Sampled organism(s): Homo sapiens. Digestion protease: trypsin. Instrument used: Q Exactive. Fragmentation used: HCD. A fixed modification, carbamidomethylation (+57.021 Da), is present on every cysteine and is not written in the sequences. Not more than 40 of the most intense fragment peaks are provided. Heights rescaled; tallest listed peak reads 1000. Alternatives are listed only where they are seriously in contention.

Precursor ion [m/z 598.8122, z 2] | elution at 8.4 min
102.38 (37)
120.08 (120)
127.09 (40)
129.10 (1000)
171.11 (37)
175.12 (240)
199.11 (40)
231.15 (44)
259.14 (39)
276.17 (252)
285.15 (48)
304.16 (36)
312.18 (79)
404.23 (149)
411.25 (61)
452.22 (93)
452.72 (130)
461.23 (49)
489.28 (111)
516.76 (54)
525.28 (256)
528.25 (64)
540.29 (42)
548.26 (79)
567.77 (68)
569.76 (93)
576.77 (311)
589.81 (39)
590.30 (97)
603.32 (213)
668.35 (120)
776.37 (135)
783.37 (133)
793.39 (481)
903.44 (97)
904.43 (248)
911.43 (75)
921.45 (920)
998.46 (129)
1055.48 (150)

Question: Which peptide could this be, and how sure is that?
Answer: {"FKQW[+3.9949]NGKER": "fairly high"}

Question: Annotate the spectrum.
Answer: 120.08 is imm. F, 175.12 is y1, 259.14 is b2-NH3, 276.17 is b2, 304.16 is y2, 404.23 is b3, 452.22 is y7-H2O++, 452.72 is y7-NH3++, 461.23 is y7++, 489.28 is y4, 516.76 is y8-NH3++, 525.28 is y8++, 589.81 is precursor-H2O++, 590.30 is precursor-NH3++, 603.32 is y5, 776.37 is y6-NH3, 793.39 is y6, 903.44 is y7-H2O, 904.43 is y7-NH3, 921.45 is y7

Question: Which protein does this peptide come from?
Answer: Apoptosis-inducing factor 1, mitochondrial (AIFM1, O95831), residues 193 to 201.

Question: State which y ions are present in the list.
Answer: y1, y2, y4, y5, y6, y7 and y8.

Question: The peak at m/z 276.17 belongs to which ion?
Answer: m/z 276.17 is due to b2, that is, the first 2 residues (FK), charge 1+.